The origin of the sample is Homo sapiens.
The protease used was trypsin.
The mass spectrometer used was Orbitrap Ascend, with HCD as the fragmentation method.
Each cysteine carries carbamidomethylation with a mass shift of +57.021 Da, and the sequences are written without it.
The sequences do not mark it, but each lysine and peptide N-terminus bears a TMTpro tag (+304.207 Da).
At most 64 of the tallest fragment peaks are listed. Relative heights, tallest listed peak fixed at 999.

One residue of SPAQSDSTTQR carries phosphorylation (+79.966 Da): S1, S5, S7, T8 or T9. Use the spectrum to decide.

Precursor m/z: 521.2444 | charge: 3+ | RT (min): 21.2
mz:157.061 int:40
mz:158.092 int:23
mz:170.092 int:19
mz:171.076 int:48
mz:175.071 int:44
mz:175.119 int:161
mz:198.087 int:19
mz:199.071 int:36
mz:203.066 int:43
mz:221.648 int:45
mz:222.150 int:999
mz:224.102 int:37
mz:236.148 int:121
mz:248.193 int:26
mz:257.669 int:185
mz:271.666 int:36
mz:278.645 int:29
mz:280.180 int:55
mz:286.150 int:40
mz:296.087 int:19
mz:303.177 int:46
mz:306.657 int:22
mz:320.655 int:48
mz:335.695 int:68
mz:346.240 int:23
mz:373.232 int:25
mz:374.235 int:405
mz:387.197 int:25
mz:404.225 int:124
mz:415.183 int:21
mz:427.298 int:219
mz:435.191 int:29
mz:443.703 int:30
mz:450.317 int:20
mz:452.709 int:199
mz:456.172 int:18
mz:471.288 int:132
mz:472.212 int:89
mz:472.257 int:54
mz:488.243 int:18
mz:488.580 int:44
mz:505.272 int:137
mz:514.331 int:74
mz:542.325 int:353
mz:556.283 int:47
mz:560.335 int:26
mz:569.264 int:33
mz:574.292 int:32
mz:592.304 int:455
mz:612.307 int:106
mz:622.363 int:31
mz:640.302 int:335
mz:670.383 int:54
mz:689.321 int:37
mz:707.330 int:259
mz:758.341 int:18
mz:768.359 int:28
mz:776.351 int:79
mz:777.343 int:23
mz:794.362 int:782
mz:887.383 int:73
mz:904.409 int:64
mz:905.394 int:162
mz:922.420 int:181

Agreement with b3 at 640.302, y7 at 794.362 and y8 at 922.420 is found for S1 but not for S5. The ion evidence from y5 at 592.304, b3 at 640.302 and y7 at 794.362 matches a modified S1 and not a modification on S7. For y5 at 592.304, b3 at 640.302 and y7 at 794.362, S1 gives a match and placement on T8 gives none. The modification is assigned to S1: S[Phospho]PAQSDSTTQR.

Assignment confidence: 99%
Assigned peaks: y1 175.119; y2 303.177; y3 404.225; y4 505.272; y5 592.304; y6 707.330; y7 794.362; y8 922.420; b1 472.212; b2 569.264; b3 640.302; b4 768.359; y1-NH3 158.092; y2-NH3 286.150; y3-NH3 387.197; y4-NH3 488.243; y5-H2O 574.292; y6-H2O 689.321; y7-H2O 776.351; y7-NH3 777.343; y8-H2O 904.409; y8-NH3 905.394; y8-H2O 2+ 452.709; b2-H3PO4 471.288; b3-H3PO4 542.325; b4-H3PO4 670.383; a3 612.307; prec-H3PO4 3+ 488.580; SD-CO internal 175.071; SD internal 203.066